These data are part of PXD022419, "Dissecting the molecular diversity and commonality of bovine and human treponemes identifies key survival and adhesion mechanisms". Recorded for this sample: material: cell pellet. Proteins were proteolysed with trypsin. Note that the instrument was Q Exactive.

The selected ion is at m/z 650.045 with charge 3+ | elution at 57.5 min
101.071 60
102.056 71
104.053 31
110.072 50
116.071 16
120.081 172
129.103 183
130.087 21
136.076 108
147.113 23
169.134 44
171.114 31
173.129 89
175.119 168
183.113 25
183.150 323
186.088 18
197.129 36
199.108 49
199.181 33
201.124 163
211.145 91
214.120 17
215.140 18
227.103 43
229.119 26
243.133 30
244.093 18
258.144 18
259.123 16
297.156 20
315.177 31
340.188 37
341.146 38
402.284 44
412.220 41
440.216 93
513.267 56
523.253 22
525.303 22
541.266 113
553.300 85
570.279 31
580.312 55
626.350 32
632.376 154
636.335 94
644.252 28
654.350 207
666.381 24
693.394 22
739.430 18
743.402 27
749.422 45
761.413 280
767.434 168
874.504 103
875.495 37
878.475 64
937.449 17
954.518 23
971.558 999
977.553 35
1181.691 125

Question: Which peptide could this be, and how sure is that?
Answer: TPEGGVLIPIPIETEVKR
Match probability: 99%

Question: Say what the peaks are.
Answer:
102.056 imm(E)
171.114 a2
175.119 y1
183.150 internal IP-CO
199.108 b2
201.124 internal EV-CO
211.145 internal IP
214.120 internal GGV
215.140 internal IE-CO
227.103 internal PE
229.119 internal EV
243.133 internal IE
244.093 internal EGG
340.188 internal PIE
341.146 internal PEGG
402.284 y3
440.216 internal PEGGV
513.267 a6
523.253 b6-H2O
541.266 b6
553.300 internal PEGGVL
570.279 internal PIETE
626.350 a7
632.376 y5
636.335 b7-H2O
654.350 b7
743.402 y6-H2O
749.422 b8-H2O
761.413 y6
767.434 b8
874.504 y7
954.518 y8-NH3
971.558 y8
1181.691 y10

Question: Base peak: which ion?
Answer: It is y8 at m/z 971.558: the last 8 residues (PIETEVKR), charge 1+.

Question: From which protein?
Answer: DNA gyrase subunit A (gyrA, A0AA87NPH2, Treponema medium), residues 6 to 23.

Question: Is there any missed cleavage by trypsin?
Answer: Cleavage was missed after K17, for a total of 1.

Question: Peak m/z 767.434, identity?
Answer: What appears at m/z 767.434 is b8, namely the first 8 residues (TPEGGVLI), charge 1+.